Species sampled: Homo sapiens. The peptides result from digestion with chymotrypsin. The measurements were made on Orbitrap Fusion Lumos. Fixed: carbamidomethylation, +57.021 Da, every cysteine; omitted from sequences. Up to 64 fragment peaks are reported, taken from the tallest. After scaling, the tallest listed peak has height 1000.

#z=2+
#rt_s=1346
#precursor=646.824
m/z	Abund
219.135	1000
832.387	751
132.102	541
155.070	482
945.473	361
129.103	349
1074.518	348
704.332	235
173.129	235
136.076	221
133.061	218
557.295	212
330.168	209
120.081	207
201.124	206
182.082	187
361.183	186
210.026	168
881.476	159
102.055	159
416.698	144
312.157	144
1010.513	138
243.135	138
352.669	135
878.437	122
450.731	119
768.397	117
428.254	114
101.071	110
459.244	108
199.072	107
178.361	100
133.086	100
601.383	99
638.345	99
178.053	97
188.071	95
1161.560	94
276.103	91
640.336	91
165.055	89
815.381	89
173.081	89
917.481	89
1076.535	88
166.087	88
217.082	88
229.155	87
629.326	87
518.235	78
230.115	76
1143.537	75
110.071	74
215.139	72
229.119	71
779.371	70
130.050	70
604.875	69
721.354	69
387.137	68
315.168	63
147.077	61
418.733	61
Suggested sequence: KADLEM(ox)QIESL (prob. 0.99)
Backbone bonds with an ion: 8 of 10
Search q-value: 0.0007
Protein's organism: Homo sapiens
Neutral mass: 1291.633 Da
Order not shown by the fragments: K1-D3
Labelled peaks: 132.102 is y1 | 219.135 is y2 | 315.168 is b3 | 428.254 is b4 | 557.295 is b5 | 704.332 is b6 | 352.669 is b6²⁺ | 832.387 is b7 | 416.698 is b7²⁺ | 945.473 is b8 | 1074.518 is b9 | 1161.560 is b10 | 201.124 is y2-H2O | 330.168 is y3-H2O | 640.336 is b6-CH4SO | 881.476 is b8-CH4SO | 1010.513 is b9-CH4SO | 1143.537 is b10-H2O | 917.481 is a8 | 199.072 is internal-ES-H2O | 215.139 is internal-LE-CO | 217.082 is internal-ES | 229.119 is internal-DL | 243.135 is internal-LE | 276.103 is internal-M(ox)Q | 101.071 is Q immonium | 102.055 is E immonium